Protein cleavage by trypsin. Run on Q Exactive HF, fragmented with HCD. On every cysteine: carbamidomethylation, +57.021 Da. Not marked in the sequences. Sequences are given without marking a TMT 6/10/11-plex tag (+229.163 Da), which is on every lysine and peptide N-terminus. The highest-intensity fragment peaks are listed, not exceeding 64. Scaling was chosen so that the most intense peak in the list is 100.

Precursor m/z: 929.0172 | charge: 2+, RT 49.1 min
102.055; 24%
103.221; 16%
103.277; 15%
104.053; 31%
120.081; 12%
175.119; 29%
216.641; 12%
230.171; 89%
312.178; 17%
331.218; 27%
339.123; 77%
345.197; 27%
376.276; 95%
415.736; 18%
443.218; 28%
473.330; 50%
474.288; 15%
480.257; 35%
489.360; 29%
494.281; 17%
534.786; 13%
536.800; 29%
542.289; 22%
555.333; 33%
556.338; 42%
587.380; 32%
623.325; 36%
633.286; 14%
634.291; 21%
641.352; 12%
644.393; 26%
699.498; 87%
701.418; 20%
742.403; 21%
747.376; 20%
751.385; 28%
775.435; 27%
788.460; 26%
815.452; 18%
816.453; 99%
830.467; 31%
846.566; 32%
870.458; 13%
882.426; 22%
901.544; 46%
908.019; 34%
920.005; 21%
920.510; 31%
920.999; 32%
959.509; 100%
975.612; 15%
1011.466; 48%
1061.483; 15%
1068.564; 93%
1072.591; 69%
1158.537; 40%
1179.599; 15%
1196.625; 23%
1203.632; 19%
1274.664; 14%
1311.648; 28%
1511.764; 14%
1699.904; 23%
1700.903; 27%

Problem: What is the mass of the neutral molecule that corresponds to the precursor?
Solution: Mass (neutral) 1856.020 Da, computed as (m/z − 1.00728) × 2.

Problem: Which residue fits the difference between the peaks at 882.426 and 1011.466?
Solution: The interval measures 129.040 and matches glutamate (E), residue mass 129.043.

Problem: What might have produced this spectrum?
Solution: TYEQMEFPLLK
Confidence: 0.99

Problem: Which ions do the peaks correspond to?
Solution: y1 (376.28); cleaved tag (230.17); y4 (699.50); b6 (1011.47); b7 (1158.54); b3 (623.33); y5 (846.57); p-NH3^2 (920.51); imm. M (104.05); y2 (489.36); b4 (751.39); b1 (331.22); imm. E (102.06); b5 (882.43); p-H2O^2 (920.01); b2 (494.28); y6 (975.61); imm. F (120.08)

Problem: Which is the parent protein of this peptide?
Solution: Activity-dependent neuroprotector homeobox protein (Adnp, Q9JKL8), residues 718 to 728.